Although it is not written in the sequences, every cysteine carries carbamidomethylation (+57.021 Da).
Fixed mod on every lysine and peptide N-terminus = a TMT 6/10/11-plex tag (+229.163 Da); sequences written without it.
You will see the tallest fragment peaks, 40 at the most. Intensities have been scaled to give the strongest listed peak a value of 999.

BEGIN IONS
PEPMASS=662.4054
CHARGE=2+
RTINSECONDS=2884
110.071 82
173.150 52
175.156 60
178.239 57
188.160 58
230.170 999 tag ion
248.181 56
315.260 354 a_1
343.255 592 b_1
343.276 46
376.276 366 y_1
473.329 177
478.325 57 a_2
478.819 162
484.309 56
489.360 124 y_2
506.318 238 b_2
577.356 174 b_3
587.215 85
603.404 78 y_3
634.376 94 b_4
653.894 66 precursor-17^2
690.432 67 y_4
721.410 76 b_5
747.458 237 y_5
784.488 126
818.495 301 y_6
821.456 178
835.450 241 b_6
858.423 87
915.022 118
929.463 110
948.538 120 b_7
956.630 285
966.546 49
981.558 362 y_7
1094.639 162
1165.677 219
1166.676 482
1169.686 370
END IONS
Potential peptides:
  LYAGSNIK, 99%
Mods: only the fixed ones
Formula: C55[13C]8H104N12[15N]2O16
Mass error: -0.1 ppm
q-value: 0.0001
Source protein: Thioredoxin reductase 1, cytoplasmic (TXNRD1, A0ABI7XWG7)
Location: 522-529
Observed mass: 1322.796 Da

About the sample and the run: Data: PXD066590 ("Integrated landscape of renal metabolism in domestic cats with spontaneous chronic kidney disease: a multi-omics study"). The sample was prepared from Felis catus. Conditions of this sample: material: kidney medulla. Proteins were subjected to digestion with trypsin. Spectra were acquired on Orbitrap Fusion Lumos.